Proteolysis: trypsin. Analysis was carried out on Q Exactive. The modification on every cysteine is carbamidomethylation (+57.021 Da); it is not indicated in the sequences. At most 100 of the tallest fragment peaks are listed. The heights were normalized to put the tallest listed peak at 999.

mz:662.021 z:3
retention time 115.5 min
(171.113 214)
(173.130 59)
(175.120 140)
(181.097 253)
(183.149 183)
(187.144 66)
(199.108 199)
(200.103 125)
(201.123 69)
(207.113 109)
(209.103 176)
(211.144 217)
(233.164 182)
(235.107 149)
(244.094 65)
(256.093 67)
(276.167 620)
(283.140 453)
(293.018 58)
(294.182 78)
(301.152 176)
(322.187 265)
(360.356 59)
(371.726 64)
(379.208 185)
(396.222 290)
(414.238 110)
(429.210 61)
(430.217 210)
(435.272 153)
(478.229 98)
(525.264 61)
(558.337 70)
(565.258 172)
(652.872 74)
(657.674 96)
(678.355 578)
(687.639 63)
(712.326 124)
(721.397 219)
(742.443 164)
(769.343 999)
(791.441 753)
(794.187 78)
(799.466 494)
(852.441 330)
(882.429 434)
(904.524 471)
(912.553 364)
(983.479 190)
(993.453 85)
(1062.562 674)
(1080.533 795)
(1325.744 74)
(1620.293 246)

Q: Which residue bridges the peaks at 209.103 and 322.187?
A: The spacing comes out at 113.084. That corresponds to leucine or isoleucine (L/I), residue mass 113.084.

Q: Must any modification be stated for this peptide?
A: No reportable modification.

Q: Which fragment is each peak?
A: LG internal 171.113 | y1 175.120 | PT-18 internal 181.097 | LP-28 internal 183.149 | PT internal 199.108 | FS-28 internal 207.113 | b2 209.103 | LP internal 211.144 | FS internal 235.107 | QD internal 244.094 | y2 276.167 | b3 322.187 | b7(2+) 396.222 | b4 435.272 | y4 478.229 | y5 565.258 | b6 678.355 | y6 712.326 | y7 769.343 | b7 791.441 | y8 882.429 | b8 904.524 | y9 983.479 | y10 1080.533

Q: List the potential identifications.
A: AHLIQDLLPTLGFSSDTR
Confidence in the match: high, 99%